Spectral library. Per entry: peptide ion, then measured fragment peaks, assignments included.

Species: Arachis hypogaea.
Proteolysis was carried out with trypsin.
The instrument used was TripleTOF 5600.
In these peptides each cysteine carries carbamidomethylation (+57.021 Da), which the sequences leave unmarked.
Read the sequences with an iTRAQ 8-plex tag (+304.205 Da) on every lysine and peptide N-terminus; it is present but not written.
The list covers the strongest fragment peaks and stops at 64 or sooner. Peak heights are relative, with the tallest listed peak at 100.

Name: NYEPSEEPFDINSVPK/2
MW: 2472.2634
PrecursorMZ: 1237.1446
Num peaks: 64
138.057 3
141.093 6
143.102 7
145.106 8
147.109 3
201.182 10
203.184 7
219.193 16
255.150 3
284.177 4
305.209 10
348.201 6
360.158 8 int PFD
388.271 3
418.248 3
419.254 28 b1
424.225 3
451.301 5
451.322 10 y1
504.345 3
511.313 4
532.342 5
547.354 6
547.375 7
548.349 40
548.374 100 y2
548.400 20
554.329 6 a2
581.315 3
582.302 7
587.292 7
647.448 6 y3
656.312 5
683.367 6 a3
698.334 5
711.361 51 b3
711.390 18
734.479 5 y4
755.347 4
848.505 6 y5
895.464 6 b5
925.529 6
961.621 14 y6
982.456 4
1024.505 6 b6
1027.465 4
1036.521 6
1037.089 9
1037.142 4
1037.561 5
1059.599 3 y7-NH3
1153.485 8
1153.543 11 b7
1153.576 14
1153.607 7
1228.621 14 parent-NH3^2+
1228.656 8
1229.138 7
1320.747 5 y9
1321.767 4
1428.795 6
1446.802 5
1447.787 4
1966.137 11
Reliability: near certain

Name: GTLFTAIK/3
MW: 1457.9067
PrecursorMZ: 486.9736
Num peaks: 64
129.102 8
136.074 7
141.090 9
143.101 24
145.098 33
145.108 9
147.109 13
153.108 17
157.134 7
158.090 7
163.103 8
175.120 13
201.182 50
203.183 16
205.193 14
215.125 8
219.191 29
221.192 15
223.201 12
231.114 25
233.133 7
249.120 10 int FT
259.088 8
305.212 23 cleaved tag
333.195 22
362.214 7
362.230 48 b1
362.248 9
417.270 9
419.251 22
419.272 7
424.287 13
435.280 16 a2
445.254 11
445.271 47 b2-H2O
448.213 8
451.316 100 y1
452.262 14
452.279 35
463.263 14
463.284 84 b2
504.344 10
519.251 10
532.328 6
532.348 11
548.363 22 a3
548.387 7
558.366 13
564.396 34 y2
564.418 9
571.352 11
576.345 14
576.364 64 b3
576.386 26
599.340 16
635.450 13 y3
695.445 9
723.426 11 b4
723.451 13
748.356 9
806.457 18 b5-H2O
806.502 7
849.502 8
895.507 8 b6
Reliability: near certain

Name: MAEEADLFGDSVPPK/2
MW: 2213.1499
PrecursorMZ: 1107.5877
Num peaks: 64
141.098 9
143.102 9
145.103 10
163.104 11
175.124 17
201.183 15
203.186 12
219.191 14
286.146 9
298.162 7
304.158 15
305.209 7
316.147 8
323.218 7
385.173 8
436.253 12 b1
451.317 15 y1
531.243 9
534.220 10
548.364 10 y2
620.855 22
621.369 13
645.424 52 y3
645.445 29
662.285 10
765.381 12 b4
791.325 7
831.503 11
839.477 12
840.453 9
928.420 7
937.531 9
951.458 10 b6
965.526 7
981.446 7
998.448 10
1004.534 8
1036.410 7
1052.437 9
1064.522 12 b7
1081.506 7
1082.552 7
1089.574 9
1099.007 7
1166.486 7
1211.614 20 b8
1240.664 19
1240.672 16
1241.612 8
1241.728 10
1242.614 11
1243.644 9
1263.745 8 y9
1329.540 14
1383.682 12
1384.616 7
1416.544 10
1416.591 7
1417.575 12
1452.655 7 b11-H2O
1870.943 10
2078.938 15
2213.044 38
2214.184 100
Reliability: near certain